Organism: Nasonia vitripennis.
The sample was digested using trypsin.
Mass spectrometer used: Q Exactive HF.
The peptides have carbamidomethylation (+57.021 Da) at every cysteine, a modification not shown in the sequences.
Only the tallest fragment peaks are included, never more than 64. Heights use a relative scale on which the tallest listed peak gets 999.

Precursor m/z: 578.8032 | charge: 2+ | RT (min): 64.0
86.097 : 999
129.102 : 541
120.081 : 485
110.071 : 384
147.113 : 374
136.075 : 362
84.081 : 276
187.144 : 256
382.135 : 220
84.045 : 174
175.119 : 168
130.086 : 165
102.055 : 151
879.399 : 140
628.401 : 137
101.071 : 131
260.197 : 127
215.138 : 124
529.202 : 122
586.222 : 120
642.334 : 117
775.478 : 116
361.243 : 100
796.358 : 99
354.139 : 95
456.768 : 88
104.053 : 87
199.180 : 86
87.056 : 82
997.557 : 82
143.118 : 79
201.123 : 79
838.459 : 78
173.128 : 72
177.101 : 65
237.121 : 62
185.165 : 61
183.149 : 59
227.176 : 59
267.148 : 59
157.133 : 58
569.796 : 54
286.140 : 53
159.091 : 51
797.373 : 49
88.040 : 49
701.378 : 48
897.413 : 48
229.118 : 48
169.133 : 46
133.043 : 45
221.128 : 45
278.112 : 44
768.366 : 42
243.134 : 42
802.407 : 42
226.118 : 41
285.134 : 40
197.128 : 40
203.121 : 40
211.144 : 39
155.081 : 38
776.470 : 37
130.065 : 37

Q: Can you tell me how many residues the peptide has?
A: Peptide length = 10 residues.

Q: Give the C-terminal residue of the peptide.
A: Lysine, symbol K.

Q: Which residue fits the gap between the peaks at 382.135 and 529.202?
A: Gap: 147.067 | Match: phenylalanine (F) | Residue mass: 147.068

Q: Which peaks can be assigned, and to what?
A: 147.113 y1; 260.197 y2; 361.243 y3; 628.401 y6; 775.478 y7; 456.768 y8^2; 382.135 b3; 529.202 b4; 586.222 b5; 796.358 b7; 897.413 b8; 129.102 y1-18; 130.086 y1-17; 879.399 b8-18; 102.055 a1; 354.139 a3; 768.366 a7; 569.796 parent-18^2; 155.081 internal-GP; 183.149 internal-PI-28; 187.144 internal-IT-28; 197.128 internal-IT-18; 211.144 internal-PI; 215.138 internal-IT; 285.134 internal-HF; 84.081 imm K-17; 86.097 imm L/I; 88.040 imm D; 110.071 imm H; 120.081 imm F

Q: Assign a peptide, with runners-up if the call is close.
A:
* [Acetyl]-SDHFGPITLK 0.99

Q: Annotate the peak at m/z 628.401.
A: The ion y6 gives the peak at m/z 628.401; it corresponds to the last 6 residues (GPITLK), charge 1+.

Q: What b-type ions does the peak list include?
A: b3, b4, b5, b7 and b8.

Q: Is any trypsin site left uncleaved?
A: No, none.